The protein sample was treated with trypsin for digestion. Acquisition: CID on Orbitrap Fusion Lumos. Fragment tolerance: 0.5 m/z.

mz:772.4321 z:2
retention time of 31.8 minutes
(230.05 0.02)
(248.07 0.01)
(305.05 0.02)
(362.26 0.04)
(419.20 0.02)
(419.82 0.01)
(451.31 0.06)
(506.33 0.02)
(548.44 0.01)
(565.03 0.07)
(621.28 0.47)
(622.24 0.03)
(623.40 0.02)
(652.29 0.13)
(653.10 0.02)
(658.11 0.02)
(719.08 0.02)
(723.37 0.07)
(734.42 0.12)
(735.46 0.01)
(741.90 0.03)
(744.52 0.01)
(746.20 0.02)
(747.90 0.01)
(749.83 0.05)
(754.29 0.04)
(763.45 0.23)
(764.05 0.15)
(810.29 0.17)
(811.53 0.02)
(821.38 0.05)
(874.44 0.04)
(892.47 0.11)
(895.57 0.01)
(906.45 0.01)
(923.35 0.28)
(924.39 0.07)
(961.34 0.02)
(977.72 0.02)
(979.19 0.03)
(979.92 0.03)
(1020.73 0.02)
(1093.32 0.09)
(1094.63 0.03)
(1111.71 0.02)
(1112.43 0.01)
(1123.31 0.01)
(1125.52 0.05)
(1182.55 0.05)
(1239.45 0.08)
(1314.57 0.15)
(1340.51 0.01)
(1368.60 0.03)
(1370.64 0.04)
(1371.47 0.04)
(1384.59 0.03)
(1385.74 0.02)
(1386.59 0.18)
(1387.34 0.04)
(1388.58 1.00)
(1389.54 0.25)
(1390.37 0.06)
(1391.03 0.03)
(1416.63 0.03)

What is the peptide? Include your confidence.
- (+304.21)-GGSDISASNK(+304.21) (99%)

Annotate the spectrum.
mz,ion
362.26,b1
451.31,y1
621.28,b4
622.24,b4 isotope
652.29,y3
653.10,y3 isotope
723.37,y4
734.42,b5
735.46,b5 isotope
763.45,precursor-H2O^2
810.29,y5
821.38,b6
874.44,b7-H2O
892.47,b7
923.35,y6
924.39,y6 isotope
961.34,b8-H2O
1093.32,b9
1125.52,y8
1182.55,y9

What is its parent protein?
Myosin-binding protein C, cardiac-type (MYBPC3, Q14896), residues 45 to 54.

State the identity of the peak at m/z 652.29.
The identity of the m/z 652.29 peak is y3: the last 3 residues (SNK), charge 1+.

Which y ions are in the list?
y1, y3, y4, y5, y6, y8 and y9.